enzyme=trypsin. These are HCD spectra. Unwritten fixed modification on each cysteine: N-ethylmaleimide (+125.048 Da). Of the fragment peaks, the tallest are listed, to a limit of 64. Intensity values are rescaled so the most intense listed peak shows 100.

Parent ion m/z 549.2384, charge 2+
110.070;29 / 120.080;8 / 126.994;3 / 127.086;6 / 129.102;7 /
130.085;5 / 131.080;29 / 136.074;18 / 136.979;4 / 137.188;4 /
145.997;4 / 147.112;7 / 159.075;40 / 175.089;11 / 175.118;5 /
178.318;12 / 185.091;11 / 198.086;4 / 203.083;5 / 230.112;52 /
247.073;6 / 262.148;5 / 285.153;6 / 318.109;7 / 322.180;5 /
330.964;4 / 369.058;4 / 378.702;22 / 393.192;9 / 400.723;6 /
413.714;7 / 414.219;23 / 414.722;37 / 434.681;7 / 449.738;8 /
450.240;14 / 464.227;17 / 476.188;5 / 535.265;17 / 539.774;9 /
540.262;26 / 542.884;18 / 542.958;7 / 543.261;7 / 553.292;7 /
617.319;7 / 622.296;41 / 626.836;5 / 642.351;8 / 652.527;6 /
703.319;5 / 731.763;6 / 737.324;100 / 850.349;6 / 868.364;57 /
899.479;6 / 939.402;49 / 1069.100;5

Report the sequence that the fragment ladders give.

Precursor m/z 549.2384 at 2+ works out to 1096.462 Da neutral mass.

Reading the y ions from the C-terminus, with water plus a proton (19.018) as the start:
y1 175.118: +156.100 = R
y2 262.148: +87.030 = S
y3 393.192: +131.044 = M
y4 464.227: +71.035 = A
y5 535.265: +71.038 = A
y6 622.296: +87.031 = S
y7 737.324: +115.028 = D
y8 868.364: +131.040 = M
y9 939.402: +71.038 = A
Taking the last y ion from MH+ leaves 158.07 = a gap that may be A + S, or G + T (this step gives no order)

b ions, from the N-terminus, starting at a proton (1.007):
b2 159.075: +158.068 = a gap that may be A + S, or G + T (this step gives no order)
b3 230.112: +71.037 = A
b5 476.188: +246.076 = a gap that may be D + M (this step gives no order)

So far the sequence reads (158.068 Da)AMDSAAMSR, with masses in place of the unread parts.

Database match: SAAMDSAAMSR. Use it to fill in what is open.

SA accounts for the 158.068 gap (calc. 158.069).
The whole peptide comes to 1096.464 Da, against 1096.462 measured.

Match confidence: secure
Peak identities: y1 = 175.118; y2 = 262.148; y3 = 393.192; y4 = 464.227; y5 = 535.265; y6 = 622.296; y7 = 737.324; y8 = 868.364; y8^2 = 434.681; y9 = 939.402; b2 = 159.075; b3 = 230.112; b5 = 476.188; y8-H2O = 850.349; a2 = 131.080; int AM-CO = 175.089; int AM = 203.083; int MD = 247.073; int AMD = 318.109